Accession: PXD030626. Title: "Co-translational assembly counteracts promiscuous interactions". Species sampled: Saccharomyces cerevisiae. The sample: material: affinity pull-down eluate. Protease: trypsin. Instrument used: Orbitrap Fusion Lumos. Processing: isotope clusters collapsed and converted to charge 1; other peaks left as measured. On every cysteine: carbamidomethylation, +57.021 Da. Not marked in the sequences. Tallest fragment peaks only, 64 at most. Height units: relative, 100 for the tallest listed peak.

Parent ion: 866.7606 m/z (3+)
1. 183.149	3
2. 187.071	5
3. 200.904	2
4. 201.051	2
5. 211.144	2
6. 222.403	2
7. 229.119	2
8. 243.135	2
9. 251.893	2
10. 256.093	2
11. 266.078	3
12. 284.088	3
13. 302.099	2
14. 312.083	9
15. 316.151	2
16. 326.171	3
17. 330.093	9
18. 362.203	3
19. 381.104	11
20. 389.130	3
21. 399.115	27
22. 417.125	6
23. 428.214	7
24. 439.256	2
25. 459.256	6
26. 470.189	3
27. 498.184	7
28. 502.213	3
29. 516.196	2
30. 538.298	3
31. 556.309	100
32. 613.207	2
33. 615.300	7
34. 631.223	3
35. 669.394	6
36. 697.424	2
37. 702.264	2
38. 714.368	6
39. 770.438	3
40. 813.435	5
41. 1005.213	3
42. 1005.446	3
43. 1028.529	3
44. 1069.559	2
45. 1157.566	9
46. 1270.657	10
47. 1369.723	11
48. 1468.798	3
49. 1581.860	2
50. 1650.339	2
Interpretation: (+27.99)-DGESVDASDLLVVLEEETLPPSQK - good
PTMs: formylation on the N-terminus
Molecular formula: C111H180N26O45
Backbone bonds with an ion: 17 of 23
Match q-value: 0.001
Source protein: Pyruvate carboxylase 2 (PYC2, P32327)
Neutral mass: 2597.260 Da
Order not shown by the fragments: D1-G2, S8-L10, S22-K24
What each peak is: 183.149: LP-CO internal; 187.071: GE internal; 201.051: b2+; 211.144: LP internal; 229.119: DL internal; 243.135: LE internal; 302.099: a3+; 312.083: b3-H2O+; 316.151: ESV internal; 330.093: b3+; 362.203: y3+; 389.130: a4+; 399.115: b4-H2O+; 417.125: b4+; 459.256: y4+; 498.184: b5-H2O+; 516.196: b5+; 538.298: y5-H2O+; 556.309: y5+; 613.207: b6-H2O+; 631.223: b6+; 669.394: y6+; 702.264: b7+; 770.438: y7+; 1028.529: y9+; 1157.566: y10+; 1270.657: y11+; 1369.723: y12+; 1468.798: y13+; 1581.860: y14+